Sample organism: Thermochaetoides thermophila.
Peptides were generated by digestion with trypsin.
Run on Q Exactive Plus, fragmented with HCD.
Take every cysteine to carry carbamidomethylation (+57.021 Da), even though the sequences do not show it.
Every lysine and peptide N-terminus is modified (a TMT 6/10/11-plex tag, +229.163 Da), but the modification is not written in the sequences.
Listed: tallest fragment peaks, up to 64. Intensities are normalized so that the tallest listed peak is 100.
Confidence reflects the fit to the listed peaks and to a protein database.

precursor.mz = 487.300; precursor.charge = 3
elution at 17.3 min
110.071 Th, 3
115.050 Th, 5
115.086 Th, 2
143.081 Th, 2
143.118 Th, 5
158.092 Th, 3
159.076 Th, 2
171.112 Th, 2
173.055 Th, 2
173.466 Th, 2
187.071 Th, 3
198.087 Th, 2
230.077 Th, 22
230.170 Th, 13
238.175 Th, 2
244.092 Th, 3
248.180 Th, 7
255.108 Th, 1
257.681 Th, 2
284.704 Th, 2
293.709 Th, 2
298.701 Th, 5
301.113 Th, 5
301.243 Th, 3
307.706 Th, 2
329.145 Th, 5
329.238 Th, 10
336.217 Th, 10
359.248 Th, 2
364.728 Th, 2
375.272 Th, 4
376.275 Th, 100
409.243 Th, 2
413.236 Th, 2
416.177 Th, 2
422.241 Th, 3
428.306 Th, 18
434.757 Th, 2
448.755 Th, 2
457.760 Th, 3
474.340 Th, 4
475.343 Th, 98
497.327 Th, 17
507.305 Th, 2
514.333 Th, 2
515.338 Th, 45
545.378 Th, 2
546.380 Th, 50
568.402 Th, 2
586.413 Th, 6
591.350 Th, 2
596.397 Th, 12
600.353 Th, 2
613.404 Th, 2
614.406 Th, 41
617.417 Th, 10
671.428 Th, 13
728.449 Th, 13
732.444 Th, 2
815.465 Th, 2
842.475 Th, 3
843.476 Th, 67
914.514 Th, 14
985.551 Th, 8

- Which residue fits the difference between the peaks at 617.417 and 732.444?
  Measured gap 115.027 versus residue mass 115.027: a match to aspartate (D).

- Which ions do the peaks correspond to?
  376.275 is y1 +K, 475.343 is y2 +V, 238.175 is y2++, 546.380 is y3 +A, 617.417 is y4 +A, 732.444 is y5 +D, 329.238 is b1 +V, 428.306 is b2 +V, 515.338 is b3 +S, 614.406 is b4 +V, 671.428 is b5 +G, 728.449 is b6 +G, 843.476 is b7 +D, 914.514 is b8 +A, 985.551 is b9 +A, 359.248 is y1-NH3, 497.327 is b3-H2O, 596.397 is b4-H2O, 301.243 is a1, 586.413 is a4, 115.050 is int. GG, 115.086 is int. AA-CO, 143.081 is int. AA, 143.118 is int. AV-CO, 159.076 is int. DA-CO, 171.112 is int. AV, 173.055 is int. GD, 187.071 is int. DA, 230.077 is int. GGD, 244.092 is int. GDA, 301.113 is int. GGDA, 329.145 is int. VGGD, 230.170 is tag ion

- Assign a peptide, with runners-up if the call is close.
  VVSVGGDAAVK
Estimated confidence: confident, 99%